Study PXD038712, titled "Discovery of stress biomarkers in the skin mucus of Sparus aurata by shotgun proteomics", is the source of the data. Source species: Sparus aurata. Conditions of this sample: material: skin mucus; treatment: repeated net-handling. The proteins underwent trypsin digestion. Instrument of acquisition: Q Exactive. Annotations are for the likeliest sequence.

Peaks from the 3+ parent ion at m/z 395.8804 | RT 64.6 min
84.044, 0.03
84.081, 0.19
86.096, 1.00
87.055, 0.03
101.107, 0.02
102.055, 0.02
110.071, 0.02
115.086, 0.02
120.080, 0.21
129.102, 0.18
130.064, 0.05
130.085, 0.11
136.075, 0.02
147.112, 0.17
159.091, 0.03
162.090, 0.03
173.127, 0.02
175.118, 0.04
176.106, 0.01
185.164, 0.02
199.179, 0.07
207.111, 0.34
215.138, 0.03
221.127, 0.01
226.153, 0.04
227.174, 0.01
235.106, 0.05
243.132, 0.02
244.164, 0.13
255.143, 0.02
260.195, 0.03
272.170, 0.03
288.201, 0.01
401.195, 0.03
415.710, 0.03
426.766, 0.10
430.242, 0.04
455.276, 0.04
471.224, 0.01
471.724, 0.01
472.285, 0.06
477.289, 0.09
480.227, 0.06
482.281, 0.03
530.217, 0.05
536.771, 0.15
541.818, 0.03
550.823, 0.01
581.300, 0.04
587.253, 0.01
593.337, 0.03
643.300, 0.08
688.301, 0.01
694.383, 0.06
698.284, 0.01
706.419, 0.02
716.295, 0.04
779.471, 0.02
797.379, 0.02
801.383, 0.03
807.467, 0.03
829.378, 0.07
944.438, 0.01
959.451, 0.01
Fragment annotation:
- imm. E-H2O, 84.044
- imm. K-NH3, 84.081
- imm. L/I, 86.096
- imm. K, 101.107
- imm. E, 102.055
- y1-H2O+, 129.102
- y1-NH3+, 130.085
- y1+, 147.112
- imm. W, 159.091
- a2+, 199.179
- y3-NH3++, 207.111
- LE-CO internal, 215.138
- y2-H2O+, 226.153
- b2+, 227.174
- LE internal, 243.132
- y2+, 244.164
- y6++, 415.710
- y3+, 430.242
- y7-H2O++, 471.224
- y7-H2O++ iso1, 471.724
- y7++, 480.227
- EERD internal, 530.217
- y8++, 536.771
- ERDW internal, 587.253
- y7+, 959.451
Hits:
1) ILEERDWPK [very strong]
Formula: C54H84N14O16
Calculated mass: 1184.6190 Da
Share of listed intensity explained: 64%
Backbone bonds with an ion: 6 of 8
Neutral mass: 1184.619 Da
Residues whose order the peaks leave open: E4-D6